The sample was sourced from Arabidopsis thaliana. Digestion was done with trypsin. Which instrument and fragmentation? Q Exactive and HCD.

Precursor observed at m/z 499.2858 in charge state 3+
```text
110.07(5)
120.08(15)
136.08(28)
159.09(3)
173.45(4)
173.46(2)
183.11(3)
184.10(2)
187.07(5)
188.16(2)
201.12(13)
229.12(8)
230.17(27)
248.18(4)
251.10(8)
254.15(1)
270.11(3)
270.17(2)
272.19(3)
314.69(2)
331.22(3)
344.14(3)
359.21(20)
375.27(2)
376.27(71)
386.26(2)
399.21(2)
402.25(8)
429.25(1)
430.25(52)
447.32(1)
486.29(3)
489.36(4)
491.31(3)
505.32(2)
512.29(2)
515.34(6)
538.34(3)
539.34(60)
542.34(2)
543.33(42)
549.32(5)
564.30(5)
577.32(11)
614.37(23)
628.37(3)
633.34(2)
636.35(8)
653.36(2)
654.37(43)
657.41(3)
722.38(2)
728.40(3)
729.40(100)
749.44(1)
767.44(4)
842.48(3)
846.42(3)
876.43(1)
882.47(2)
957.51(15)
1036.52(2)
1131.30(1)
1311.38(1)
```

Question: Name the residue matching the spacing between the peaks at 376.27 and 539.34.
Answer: Measured gap 163.07 versus residue mass 163.06: a match to tyrosine (Y).

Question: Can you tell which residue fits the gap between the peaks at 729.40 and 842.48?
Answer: Measured gap 113.08 versus residue mass 113.08: a match to leucine or isoleucine (L/I).

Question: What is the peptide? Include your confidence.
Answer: [TMT6plex]-EALADLDYK[TMT6plex]
P(correct): 99%
Alternatives: none close

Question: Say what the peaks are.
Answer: y1+ (376.27); y2+ (539.34); y2++ (270.17); y3+ (654.37); y5+ (882.47); b1+ (359.21); b2+ (430.25); b3+ (543.33); b4+ (614.37); b5+ (729.40); b6+ (842.48); b7+ (957.51); y3-H2O+ (636.35); y4-H2O+ (749.44); a1+ (331.22); a2+ (402.25); a3+ (515.34); internal AD (187.07); internal DL-CO (201.12); internal DL (229.12); internal DLD (344.14); Y immonium (136.08); cleaved tag (230.17)

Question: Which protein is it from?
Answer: 1-deoxy-D-xylulose 5-phosphate reductoisomerase, chloroplastic (DXR, Q9XFS9), residues 146 to 154; the same sequence is also encoded elsewhere (other genes: 4).

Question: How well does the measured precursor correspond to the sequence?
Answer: m/z (calc) = 499.2851; error = +1.3 ppm.